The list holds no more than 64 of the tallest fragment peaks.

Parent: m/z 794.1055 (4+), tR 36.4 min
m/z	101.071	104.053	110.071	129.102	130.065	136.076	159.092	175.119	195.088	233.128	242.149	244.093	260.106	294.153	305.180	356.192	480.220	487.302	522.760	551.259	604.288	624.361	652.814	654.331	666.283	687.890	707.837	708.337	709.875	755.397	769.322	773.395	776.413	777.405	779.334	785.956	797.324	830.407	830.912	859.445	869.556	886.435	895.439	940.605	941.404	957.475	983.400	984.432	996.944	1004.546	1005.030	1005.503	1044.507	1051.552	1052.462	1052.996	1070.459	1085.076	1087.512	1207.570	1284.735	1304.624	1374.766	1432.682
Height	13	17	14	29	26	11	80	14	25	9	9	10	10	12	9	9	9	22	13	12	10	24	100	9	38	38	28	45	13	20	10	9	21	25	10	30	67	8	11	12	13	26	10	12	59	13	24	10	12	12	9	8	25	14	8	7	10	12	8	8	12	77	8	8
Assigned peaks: 101.071 imm. Q, 104.053 imm. M, 110.071 imm. H, 136.076 imm. Y, 159.092 imm. W, 175.119 y1, 195.088 b2, 242.149 int LQ, 244.093 int NE, 294.153 b3, 356.192 int NLQ, 480.220 b5, 487.302 y5, 522.760 y10++, 551.259 b6, 604.288 y11++, 624.361 y6, 652.814 y12++, 666.283 b7, 707.837 y13-H2O++, 708.337 y13-NH3++, 755.397 y7, 797.324 b8, 830.407 y15++, 830.912 y15++ isotope, 886.435 y8, 957.475 y9, 983.400 b9, 1044.507 y10, 1207.570 y11, 1304.624 y12, 1432.682 y13
Proposed peptides:
  GHVDAADMWSSNNENLQPYSAMMHGLAAR - 99%
Chemical formula: C133H201N41O44S3 | Calculated mass: 3172.3913 Da | Mass error: +0.5 ppm | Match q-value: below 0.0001 | Residues whose order the peaks leave open: G1-H2, D4-A5, S10-E14, N15-L16, G25-A28

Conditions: The biological source of the sample is Akkermansia muciniphila ATCC BAA-835. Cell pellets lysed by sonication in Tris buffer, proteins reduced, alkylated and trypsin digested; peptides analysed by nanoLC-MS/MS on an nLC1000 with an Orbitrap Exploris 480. Recorded for this sample: strain: MucT (ATCC BAA-835); material: cells; medium: basal medium; treatment: vehicle control; time: 21 h. The digesting enzyme was trypsin. Spectra were recorded on Orbitrap Exploris 480 using HCD fragmentation.